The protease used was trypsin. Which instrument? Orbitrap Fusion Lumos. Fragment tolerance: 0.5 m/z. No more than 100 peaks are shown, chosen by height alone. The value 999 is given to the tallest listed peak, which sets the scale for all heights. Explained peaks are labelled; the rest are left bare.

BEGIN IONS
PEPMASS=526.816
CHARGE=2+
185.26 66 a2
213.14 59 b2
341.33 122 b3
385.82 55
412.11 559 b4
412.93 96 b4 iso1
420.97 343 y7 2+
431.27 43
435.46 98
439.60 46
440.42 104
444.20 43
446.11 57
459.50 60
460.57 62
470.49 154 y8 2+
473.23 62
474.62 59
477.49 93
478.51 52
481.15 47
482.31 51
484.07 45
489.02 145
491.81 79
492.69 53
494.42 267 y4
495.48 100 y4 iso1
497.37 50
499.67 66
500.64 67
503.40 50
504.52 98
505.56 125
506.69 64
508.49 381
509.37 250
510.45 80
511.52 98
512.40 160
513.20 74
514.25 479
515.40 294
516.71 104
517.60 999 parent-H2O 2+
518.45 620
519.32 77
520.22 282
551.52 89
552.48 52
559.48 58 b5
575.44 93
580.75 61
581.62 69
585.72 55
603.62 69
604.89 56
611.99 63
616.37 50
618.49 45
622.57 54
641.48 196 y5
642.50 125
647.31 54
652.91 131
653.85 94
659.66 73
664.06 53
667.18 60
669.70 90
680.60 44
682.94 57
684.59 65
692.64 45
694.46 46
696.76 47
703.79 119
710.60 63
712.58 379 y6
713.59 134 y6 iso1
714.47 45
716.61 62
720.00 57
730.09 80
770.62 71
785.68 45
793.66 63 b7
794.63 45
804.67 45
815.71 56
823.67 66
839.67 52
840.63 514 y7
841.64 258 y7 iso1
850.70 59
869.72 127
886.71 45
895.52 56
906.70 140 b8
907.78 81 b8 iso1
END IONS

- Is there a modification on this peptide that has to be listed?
  The answer is no.

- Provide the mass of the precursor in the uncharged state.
  1051.617 Da, from (m/z − 1.00728) × 2.

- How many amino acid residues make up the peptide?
  Length: 9 residues.

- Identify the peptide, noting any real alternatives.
  1. IVQAFPHIK	very strong, 99%